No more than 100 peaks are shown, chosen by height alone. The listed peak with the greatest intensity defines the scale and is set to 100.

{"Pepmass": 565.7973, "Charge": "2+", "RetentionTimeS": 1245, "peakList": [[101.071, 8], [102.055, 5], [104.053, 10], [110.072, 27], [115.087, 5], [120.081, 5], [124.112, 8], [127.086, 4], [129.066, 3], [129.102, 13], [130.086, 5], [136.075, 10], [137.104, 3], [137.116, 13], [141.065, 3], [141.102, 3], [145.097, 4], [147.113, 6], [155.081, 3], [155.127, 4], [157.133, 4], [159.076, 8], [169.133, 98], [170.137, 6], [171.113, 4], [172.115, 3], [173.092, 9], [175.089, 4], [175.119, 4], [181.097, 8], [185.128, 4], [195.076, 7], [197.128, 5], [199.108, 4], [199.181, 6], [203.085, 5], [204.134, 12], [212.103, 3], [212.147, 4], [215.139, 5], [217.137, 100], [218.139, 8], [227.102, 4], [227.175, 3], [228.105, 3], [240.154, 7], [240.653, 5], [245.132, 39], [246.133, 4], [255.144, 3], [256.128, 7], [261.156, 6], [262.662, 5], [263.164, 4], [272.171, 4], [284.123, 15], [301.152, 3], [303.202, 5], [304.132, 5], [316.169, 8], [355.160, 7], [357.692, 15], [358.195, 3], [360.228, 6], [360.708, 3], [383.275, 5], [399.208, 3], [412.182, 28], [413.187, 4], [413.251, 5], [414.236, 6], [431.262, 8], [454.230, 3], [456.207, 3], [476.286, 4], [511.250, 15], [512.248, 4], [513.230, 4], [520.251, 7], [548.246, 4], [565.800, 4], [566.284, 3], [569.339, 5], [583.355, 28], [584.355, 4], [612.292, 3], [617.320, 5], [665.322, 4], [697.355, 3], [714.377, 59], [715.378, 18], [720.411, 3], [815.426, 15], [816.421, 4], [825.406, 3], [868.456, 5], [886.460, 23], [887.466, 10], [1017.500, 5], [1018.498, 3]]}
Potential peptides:
1) IMATPE(cam)QVGK | 0.90
PTMs: carbamidomethylation on E6
Formula: C48H83N13O16S
Precursor error: -0.1 ppm
Backbone bonds with an ion: 9 of 9
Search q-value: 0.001
Protein: X-ray repair cross-complementing protein 6 (XRCC6, P12956)
Position in protein: 452-461
Precursor neutral mass: 1129.580 Da
Order not shown by the fragments: none
Annotation:
147.113	y1
204.134	y2
303.202	y3
431.262	y4
617.320	y5
714.377	y6
357.692	y6 2+
815.426	y7
886.460	y8
1017.500	y9
245.132	b2
316.169	b3
129.102	y1-H2O
130.086	y1-NH3
413.251	y4-H2O
414.236	y4-NH3
697.355	y6-NH3
868.456	y8-H2O
399.208	b4-H2O
217.137	a2
565.800	precursor 2+
304.132	internal-MAT
412.182	internal-PE(cam)Q
456.207	internal-ATPE(cam)
511.250	internal-PE(cam)QV
513.230	internal-TPE(cam)Q
101.071	immonium Q
104.053	immonium M
218.139	a2 isotope
246.133	b2 isotope
358.195	y6 2+ isotope
413.187	internal-PE(cam)Q isotope
715.378	y6 isotope
887.466	y8 isotope
1018.498	y9 isotope

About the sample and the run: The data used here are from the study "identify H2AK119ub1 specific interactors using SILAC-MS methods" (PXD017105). The sample derives from Homo sapiens. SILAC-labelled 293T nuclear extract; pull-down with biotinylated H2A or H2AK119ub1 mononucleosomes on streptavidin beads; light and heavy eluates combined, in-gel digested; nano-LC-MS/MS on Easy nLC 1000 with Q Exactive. Sample conditions: strain: HEK293T; material: nuclear extract pull-down; extract: mononucleosome pull-down, in-gel digest; bait: H2AK119ub1 mononucleosome and unmodified H2A mononucleosome mixed. Proteolytic enzyme: trypsin. Fragment spectra were generated by HCD and measured on Q Exactive.